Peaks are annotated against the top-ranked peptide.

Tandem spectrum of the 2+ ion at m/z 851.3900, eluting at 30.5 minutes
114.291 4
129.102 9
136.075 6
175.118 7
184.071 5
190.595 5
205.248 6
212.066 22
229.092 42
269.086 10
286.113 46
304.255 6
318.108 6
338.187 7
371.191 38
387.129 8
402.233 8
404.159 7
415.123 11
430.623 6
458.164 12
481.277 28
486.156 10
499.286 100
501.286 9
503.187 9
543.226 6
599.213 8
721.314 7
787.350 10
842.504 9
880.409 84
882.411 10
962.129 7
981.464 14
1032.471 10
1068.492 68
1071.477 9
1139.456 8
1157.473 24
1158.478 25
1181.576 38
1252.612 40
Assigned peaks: y1 = 175.118; y7 = 880.409; y8 = 981.464; y9 = 1068.492; y10 = 1181.576; y11 = 1252.612; b2 = 229.092; b3 = 286.113; b2-NH3 = 212.066; b3-NH3 = 269.086; b5-NH3 = 503.187; Y immonium = 136.075
Candidate sequences:
1. NNGYAISTPTSEQYR at M+1 (strong)
Modifications: none | Chemical formula: C72H109N21O27 | Explained intensity: 48% | Bonds covered: 8 of 14 | From protein: 2-oxoisovalerate dehydrogenase subunit alpha, mitochondrial (BCKDHA, P12694) | Position in protein: 266-280 | Neutral mass: 1700.765 Da (M+1 peak) | Order not fixed by the main ion series: P9-Y14

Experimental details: Origin (species): Homo sapiens. The digestion used trypsin. Peptide fragmentation: HCD.